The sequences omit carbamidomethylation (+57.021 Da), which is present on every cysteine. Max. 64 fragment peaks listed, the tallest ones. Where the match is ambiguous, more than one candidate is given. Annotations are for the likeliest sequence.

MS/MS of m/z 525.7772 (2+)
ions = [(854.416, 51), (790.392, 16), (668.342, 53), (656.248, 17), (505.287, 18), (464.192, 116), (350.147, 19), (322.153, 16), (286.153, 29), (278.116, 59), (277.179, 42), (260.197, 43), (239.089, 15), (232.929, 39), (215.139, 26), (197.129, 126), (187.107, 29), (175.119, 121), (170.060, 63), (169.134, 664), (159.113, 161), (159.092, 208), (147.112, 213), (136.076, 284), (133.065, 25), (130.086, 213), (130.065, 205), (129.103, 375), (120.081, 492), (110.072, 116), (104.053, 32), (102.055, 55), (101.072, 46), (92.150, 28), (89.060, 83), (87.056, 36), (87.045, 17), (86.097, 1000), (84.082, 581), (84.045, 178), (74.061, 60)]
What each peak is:
y1 +K: 147.112
y2 +L: 260.197
y4 +NM: 505.287
y5 +Y: 668.342
y6 +W: 854.416
b2 +PV: 197.129
y1-H2O: 129.103
y1-NH3: 130.086
a2: 169.134
internal YN: 278.116
internal VW: 286.153
internal WY-CO: 322.153
internal WY: 350.147
internal WYN: 464.192
K-NH3 immonium: 84.082
L/I immonium: 86.097
N immonium: 87.056
M immonium: 104.053
Y immonium: 136.076
W immonium: 159.092
Best candidate: PVWYNMLK
Confidence in the match: confident
Intensity explained: 69%
Backbone bonds with an ion: 5 of 7
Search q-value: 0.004
Specificity: one end was not made by the enzyme

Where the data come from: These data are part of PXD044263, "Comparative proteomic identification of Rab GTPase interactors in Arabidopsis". This one is from Arabidopsis thaliana. Conditions of this sample: strain: Col-0; material: roots; treatment: naphthyl acetic acid; dose: 5 µM; time: 3 days after treatment (17 days growth); medium: 0.3x Murashige and Skoog, 1% sucrose, liquid; extract: anti-GFP co-immunoprecipitation of crosslinked microsomes. Proteins were subjected to digestion with trypsin. Instrument = Q Exactive.